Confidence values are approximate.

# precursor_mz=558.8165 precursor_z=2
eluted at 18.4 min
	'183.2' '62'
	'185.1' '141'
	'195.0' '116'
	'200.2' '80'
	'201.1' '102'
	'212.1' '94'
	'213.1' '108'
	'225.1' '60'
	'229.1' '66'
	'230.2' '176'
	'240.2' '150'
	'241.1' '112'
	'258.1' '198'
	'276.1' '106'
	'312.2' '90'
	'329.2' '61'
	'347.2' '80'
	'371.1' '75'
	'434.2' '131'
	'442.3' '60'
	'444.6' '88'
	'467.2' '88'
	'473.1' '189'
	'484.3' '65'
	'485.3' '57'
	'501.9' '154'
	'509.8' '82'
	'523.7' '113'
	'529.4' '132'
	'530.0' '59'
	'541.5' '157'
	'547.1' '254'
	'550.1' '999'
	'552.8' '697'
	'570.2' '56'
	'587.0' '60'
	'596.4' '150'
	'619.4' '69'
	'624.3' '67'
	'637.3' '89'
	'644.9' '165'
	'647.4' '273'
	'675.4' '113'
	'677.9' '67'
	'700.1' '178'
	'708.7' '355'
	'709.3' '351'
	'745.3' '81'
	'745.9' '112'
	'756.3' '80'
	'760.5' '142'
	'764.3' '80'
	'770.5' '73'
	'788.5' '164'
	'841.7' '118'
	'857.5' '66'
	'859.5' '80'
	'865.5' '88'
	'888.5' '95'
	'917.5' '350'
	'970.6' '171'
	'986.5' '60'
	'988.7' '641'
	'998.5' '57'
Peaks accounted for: 183.2 b_2-NH3 | 200.2 b_2 | 276.1 y_2 | 312.2 b_3-NH3 | 347.2 y_3 | 434.2 y_4 | 442.3 b_4 | 529.4 y_5-H2O | 550.1 prec-H2O++ | 570.2 b_5 | 675.4 y_6 | 788.5 y_7 | 841.7 b_8 | 917.5 y_8 | 970.6 b_9 | 988.7 y_9
Match: KAELQLSAEK, 0.99
Precursor mass error: -0.2 ppm | Taxon: Mus musculus | Neutral mass: 1115.618 Da

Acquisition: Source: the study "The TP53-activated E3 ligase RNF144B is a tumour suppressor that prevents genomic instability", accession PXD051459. Biological source: Mus musculus. Sample details: material: oncogene-expressing (E1A, HRas G12V) mouse embryonic fibroblasts; genotype: Rnf144b knockdown (shRNA); medium: DMEM with 10% FBS. Proteolysis was carried out with trypsin. Spectra were acquired by HCD fragmentation; the instrument was Orbitrap Eclipse. Low-resolution MS/MS; allow 0.5 m/z on fragment masses.